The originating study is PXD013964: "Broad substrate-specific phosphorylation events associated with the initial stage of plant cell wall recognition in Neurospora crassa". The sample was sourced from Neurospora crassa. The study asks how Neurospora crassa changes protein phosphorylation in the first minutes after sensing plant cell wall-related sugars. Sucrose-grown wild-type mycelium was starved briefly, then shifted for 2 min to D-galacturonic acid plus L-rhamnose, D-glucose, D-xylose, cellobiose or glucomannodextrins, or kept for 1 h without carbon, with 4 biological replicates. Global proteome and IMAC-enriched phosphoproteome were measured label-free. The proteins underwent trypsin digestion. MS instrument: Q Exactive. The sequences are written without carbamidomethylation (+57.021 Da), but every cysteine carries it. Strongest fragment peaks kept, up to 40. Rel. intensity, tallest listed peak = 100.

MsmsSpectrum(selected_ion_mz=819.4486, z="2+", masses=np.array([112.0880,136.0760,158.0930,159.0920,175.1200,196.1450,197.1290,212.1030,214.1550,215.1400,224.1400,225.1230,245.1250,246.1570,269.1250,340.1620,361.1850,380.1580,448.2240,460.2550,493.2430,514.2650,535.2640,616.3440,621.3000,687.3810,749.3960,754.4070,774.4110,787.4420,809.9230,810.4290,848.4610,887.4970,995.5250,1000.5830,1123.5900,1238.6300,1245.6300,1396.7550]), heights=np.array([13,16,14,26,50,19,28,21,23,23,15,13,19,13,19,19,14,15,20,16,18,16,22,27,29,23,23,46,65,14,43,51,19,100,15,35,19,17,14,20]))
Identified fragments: none made
First choice: unknown
Measured neutral mass: 1636.883 Da